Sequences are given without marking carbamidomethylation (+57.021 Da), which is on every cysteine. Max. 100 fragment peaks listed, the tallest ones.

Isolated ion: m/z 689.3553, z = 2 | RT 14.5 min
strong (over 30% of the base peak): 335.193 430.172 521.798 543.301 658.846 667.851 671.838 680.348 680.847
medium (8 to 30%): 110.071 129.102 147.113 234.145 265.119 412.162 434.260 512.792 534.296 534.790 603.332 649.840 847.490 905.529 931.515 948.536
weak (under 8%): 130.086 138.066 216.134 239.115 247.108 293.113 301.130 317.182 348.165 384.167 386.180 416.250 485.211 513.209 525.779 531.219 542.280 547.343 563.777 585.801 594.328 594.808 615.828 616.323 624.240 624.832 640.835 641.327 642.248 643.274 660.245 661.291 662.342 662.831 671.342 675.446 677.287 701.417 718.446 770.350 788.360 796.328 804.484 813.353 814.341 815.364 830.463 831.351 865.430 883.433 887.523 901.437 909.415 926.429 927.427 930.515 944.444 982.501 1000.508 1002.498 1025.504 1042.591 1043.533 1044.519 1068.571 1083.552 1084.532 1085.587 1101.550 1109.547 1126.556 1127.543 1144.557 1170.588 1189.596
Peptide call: EYHTEK[+43.0058]LVTSK (prob. 0.90)
Error: +1.8 ppm
Bonds covered: 10 of 10
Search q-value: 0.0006
Protein: Fibrinogen alpha chain (FGA, P02671)
Protein's organism: Homo sapiens
Measured neutral mass: 1376.696 Da
Residues whose order the peaks leave open: none
Annotation: y1+ at 147.11 | y2+ at 234.15 | y3+ at 335.19 | y4+ at 434.26 | y5+ at 547.34 | y6+ at 718.45 | y7+ at 847.49 | y8+ at 948.54 | y9+ at 1085.59 | y9++ at 543.30 | y10++ at 624.83 | b2+ at 293.11 | b3+ at 430.17 | b4+ at 531.22 | b7+ at 944.44 | b9+ at 1144.56 | y1-H2O+ at 129.10 | y1-NH3+ at 130.09 | y2-H2O+ at 216.13 | y3-H2O+ at 317.18 | y4-H2O+ at 416.25 | y6-NH3+ at 701.42 | y7-NH3+ at 830.46 | y8-NH3+ at 931.52 | y9-NH3+ at 1068.57 | y9-H2O++ at 534.30 | y9-NH3++ at 534.79 | y10-H2O++ at 615.83 | y10-NH3++ at 616.32 | b3-H2O+ at 412.16 | b4-H2O+ at 513.21 | b5-H2O+ at 642.25 | b6-H2O+ at 813.35 | b6-NH3+ at 814.34 | b7-H2O+ at 926.43 | b7-NH3+ at 927.43 | b8-H2O+ at 1025.50 | b9-H2O+ at 1126.56 | b9-NH3+ at 1127.54 | b9-H2O++ at 563.78 | a2+ at 265.12 | precursor-H2O++ at 680.35 | precursor-NH3++ at 680.85 | internal HT at 239.12 | internal YH at 301.13 | immonium H at 110.07

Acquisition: The sample was taken from Homo sapiens. Experimental condition: material: colon biopsy tissue; clinical group: severe ulcerative colitis; treatment: none (no infliximab history). Digest: trypsin. Recorded with HCD fragmentation (instrument: Orbitrap Exploris 480).